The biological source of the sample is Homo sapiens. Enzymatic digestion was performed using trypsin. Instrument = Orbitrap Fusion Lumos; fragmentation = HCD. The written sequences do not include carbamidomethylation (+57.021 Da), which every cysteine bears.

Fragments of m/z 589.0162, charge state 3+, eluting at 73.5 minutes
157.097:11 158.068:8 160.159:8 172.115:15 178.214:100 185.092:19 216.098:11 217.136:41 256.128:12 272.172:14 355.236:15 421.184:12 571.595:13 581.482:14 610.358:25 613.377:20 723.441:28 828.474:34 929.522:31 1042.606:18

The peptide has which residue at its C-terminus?
Residue: arginine (R).

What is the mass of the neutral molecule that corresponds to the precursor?
Multiplying (m/z − 1.00728) by 3 gives a neutral mass of 1764.027 Da.

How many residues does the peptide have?
Length: 15 residues.

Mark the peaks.
272.172 → y2
613.377 → y4
828.474 → y6
929.522 → y7
1042.606 → y8
185.092 → b2
256.128 → b3
610.358 → b6
723.441 → b7
157.097 → a2
216.098 → TN internal
355.236 → LQI internal

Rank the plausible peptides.
1. SPALQILLTNTK[+114.0429]VPR: 0.99

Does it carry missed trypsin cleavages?
None were missed.

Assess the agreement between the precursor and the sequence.
The error is +0.6 ppm, given a calculated m/z of 589.0159.

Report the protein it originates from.
Mevalonate kinase (MVK, Q03426), residues 227 to 241.

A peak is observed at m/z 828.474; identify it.
The peak at m/z 828.474 comes from y6, that is, the last 6 residues (NTKVPR), charge 1+.